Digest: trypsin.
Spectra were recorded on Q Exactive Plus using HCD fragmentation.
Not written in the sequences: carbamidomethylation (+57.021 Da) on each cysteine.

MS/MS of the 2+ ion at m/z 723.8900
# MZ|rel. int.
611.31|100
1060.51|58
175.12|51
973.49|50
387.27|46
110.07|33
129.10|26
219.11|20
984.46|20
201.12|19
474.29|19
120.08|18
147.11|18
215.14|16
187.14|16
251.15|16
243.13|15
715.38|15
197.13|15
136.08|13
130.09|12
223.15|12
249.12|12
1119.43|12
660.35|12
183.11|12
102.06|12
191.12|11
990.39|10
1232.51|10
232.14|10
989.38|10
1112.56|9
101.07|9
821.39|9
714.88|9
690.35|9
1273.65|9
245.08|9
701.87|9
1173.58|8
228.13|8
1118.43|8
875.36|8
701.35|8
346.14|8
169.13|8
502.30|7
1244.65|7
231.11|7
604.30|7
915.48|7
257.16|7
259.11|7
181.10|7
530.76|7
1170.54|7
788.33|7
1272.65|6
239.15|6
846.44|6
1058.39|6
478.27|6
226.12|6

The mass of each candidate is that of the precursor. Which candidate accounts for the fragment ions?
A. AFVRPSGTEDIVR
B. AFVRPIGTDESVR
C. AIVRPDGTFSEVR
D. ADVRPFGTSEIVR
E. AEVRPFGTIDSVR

A: AFVRPSGTEDIVR. Tally of matched b and y ions: 11 for A, 6 for B, 3 for C, 6 for D and 3 for E.

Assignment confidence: 0.99
What each peak is:
1060.51	b10
175.12	y1
973.49	y9
387.27	y3
219.11	b2
474.29	b4
120.08	Imm-F
715.38	b7
102.06	Imm-E
191.12	a2
1112.56	y10-17
714.88	prec-18^2
1273.65	b12 M+1
1173.58	b11
502.30	y4
257.16	y2-17
530.76	b10^2
1272.65	b12